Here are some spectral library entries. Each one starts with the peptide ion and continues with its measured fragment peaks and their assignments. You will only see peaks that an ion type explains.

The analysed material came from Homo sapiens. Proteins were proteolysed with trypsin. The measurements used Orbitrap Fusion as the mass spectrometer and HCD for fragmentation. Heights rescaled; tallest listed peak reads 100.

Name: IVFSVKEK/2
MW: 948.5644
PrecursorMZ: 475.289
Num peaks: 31
120.081 11 immonium F
129.102 24 y1-H2O
130.086 2 y1-NH3
147.113 3 y1
185.165 100 a2
207.113 1 internal FS-CO
213.160 37 b2
219.149 3 internal VF-CO
228.171 6 internal VK
235.108 4 internal FS
247.144 2 internal VF
258.145 3 y2-H2O
276.155 5 y2
315.205 3 internal SVK
316.166 6 internal VFS-H2O
334.176 2 internal VFS
357.213 2 internal VKE
360.230 1 b3
369.213 10 y6^2
386.241 1 y3-H2O
404.251 13 y3
409.742 1 y7-H2O^2
418.747 3 y7^2
444.245 2 internal SVKE
462.272 3 internal FSVK
503.319 6 y4
572.343 1 y5-H2O
590.351 22 y5
719.408 5 y6-H2O
737.420 97 y6
836.487 23 y7
Estimated confidence: firm